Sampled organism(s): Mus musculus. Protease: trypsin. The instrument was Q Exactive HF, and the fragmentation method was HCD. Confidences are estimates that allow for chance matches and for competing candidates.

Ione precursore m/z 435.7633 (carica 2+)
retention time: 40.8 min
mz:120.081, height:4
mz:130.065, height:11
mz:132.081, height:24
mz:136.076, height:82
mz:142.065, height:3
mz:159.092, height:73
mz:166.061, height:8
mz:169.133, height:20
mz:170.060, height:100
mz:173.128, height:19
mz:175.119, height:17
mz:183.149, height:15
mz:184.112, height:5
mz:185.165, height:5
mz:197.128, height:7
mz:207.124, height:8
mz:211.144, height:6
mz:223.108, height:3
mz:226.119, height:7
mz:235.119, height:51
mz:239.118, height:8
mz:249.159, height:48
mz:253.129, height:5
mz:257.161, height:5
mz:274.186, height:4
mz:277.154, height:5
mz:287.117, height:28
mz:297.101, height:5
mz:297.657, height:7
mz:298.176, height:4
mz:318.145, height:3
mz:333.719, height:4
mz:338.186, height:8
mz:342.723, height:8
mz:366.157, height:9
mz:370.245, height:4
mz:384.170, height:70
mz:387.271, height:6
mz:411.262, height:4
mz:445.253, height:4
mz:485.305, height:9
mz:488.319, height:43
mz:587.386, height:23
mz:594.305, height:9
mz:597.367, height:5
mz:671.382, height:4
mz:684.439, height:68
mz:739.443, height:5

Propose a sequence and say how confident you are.
WPVTLVR, probability 99%

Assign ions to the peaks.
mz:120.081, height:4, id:unassigned
mz:130.065, height:11, id:unassigned
mz:132.081, height:24, id:unassigned
mz:136.076, height:82, id:unassigned
mz:142.065, height:3, id:unassigned
mz:159.092, height:73, id:Imm-W
mz:166.061, height:8, id:unassigned
mz:169.133, height:20, id:unassigned
mz:170.060, height:100, id:unassigned
mz:173.128, height:19, id:unassigned
mz:175.119, height:17, id:y1
mz:183.149, height:15, id:unassigned
mz:184.112, height:5, id:unassigned
mz:185.165, height:5, id:unassigned
mz:197.128, height:7, id:unassigned
mz:207.124, height:8, id:unassigned
mz:211.144, height:6, id:unassigned
mz:223.108, height:3, id:unassigned
mz:226.119, height:7, id:unassigned
mz:235.119, height:51, id:unassigned
mz:239.118, height:8, id:unassigned
mz:249.159, height:48, id:unassigned
mz:253.129, height:5, id:unassigned
mz:257.161, height:5, id:y2-NH3
mz:274.186, height:4, id:y2
mz:277.154, height:5, id:unassigned
mz:287.117, height:28, id:unassigned
mz:297.101, height:5, id:unassigned
mz:297.657, height:7, id:unassigned
mz:298.176, height:4, id:internal PVT
mz:318.145, height:3, id:unassigned
mz:333.719, height:4, id:y6-H2O(2+)
mz:338.186, height:8, id:unassigned
mz:342.723, height:8, id:y6(2+)
mz:366.157, height:9, id:unassigned
mz:370.245, height:4, id:y3-NH3
mz:384.170, height:70, id:unassigned
mz:387.271, height:6, id:y3
mz:411.262, height:4, id:internal PVTL
mz:445.253, height:4, id:unassigned
mz:485.305, height:9, id:unassigned
mz:488.319, height:43, id:y4
mz:587.386, height:23, id:y5
mz:594.305, height:9, id:unassigned
mz:597.367, height:5, id:unassigned
mz:671.382, height:4, id:unassigned
mz:684.439, height:68, id:y6
mz:739.443, height:5, id:unassigned

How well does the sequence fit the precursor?
By calculation the m/z is 435.7634, which means an error of -0.3 ppm.

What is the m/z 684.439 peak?
The m/z 684.439 peak is y6, meaning the last 6 residues (PVTLVR), charge 1+.

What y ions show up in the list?
y1, y2, y3, y4, y5 and y6.